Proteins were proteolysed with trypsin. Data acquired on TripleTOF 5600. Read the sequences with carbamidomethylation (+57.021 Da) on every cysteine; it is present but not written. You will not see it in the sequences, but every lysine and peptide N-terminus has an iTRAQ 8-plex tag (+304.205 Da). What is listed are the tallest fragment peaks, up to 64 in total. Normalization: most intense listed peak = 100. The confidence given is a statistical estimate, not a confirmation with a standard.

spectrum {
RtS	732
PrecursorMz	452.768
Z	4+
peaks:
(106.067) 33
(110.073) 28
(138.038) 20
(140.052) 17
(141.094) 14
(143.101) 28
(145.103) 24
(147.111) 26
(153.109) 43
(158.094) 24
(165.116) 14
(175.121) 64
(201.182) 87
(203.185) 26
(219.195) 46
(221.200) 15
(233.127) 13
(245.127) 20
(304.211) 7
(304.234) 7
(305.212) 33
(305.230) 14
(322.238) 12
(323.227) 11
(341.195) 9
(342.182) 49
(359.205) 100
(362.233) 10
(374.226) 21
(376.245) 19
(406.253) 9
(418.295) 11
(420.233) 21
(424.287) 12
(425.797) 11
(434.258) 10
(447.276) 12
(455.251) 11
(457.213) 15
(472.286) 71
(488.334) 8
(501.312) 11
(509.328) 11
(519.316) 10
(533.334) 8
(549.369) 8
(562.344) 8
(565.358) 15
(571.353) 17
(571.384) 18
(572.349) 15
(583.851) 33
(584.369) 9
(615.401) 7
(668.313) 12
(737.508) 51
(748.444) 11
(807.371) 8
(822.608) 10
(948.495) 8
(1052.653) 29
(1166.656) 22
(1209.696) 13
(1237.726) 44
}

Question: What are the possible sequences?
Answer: KLSDNAVLPSR (confidence 0.99)

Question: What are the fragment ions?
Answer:
175.121 y1+ +R
359.205 y3+ +PS
472.286 y4+ +L
571.353 y5+ +V
737.508 b1+ +K
425.797 b2++ +L
1052.653 b4+ +SD
583.851 b5++ +N
1237.726 b6+ +A
158.094 y1-NH3+
245.127 y2-NH3+
341.195 y3-H2O+
342.182 y3-NH3+
822.608 a2+
305.212 intact tag